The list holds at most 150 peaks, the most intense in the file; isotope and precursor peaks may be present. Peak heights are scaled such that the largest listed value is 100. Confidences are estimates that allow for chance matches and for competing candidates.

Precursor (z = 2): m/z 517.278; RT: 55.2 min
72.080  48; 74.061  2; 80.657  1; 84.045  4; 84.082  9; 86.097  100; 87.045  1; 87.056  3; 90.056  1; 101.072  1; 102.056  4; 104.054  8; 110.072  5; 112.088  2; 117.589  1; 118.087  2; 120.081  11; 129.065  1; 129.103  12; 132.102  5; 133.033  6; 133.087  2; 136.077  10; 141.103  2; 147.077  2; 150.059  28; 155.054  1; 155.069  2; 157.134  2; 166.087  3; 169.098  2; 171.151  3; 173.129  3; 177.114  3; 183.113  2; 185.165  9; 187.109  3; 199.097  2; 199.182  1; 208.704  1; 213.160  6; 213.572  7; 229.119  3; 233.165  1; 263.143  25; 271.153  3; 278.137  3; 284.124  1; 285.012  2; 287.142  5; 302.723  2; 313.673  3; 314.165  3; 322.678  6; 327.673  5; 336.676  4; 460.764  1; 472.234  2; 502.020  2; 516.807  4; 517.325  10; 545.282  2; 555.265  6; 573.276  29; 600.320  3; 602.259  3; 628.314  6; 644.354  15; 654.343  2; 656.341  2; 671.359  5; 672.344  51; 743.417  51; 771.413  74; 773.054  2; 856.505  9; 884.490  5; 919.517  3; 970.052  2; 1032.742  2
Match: NRSNTVVIM, probability 0.99
Modified residues: none; Calculated monoisotopic mass: 1032.5386 Da; Protein match: WD40 repeat-containing protein SMU1 (SMU1, Q2TAY7); Location: 417-425; Stretches of unproven order: N1-R2, S3-T5
Fragment matches:
mz,ion
86.10,Imm-L/I
771.41,b7
672.34,b6
743.42,a7
72.08,Imm-V
573.28,b5
150.06,y1
263.14,y2
644.35,a6
185.17,int(VI-CO)
856.51,a8
104.05,Imm-M
555.27,b5-H2O
213.16,int(VI)
287.14,b5++
327.67,b6-H2O++
884.49,b8
336.68,b6++
278.14,b5-H2O++
87.06,a1
271.15,b2
74.06,Imm-T
545.28,a5
112.09,Imm-R-NH3

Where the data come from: The sample was obtained from Homo sapiens. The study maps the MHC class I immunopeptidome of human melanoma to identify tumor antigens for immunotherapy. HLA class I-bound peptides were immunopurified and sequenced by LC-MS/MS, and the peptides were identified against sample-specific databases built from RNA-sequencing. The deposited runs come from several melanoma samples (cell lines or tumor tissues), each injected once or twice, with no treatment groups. Experimental condition: extract: MHC class I immunoprecipitated peptides. The peptides went into the measurement without being digested by a protease. Measured on orbitrap.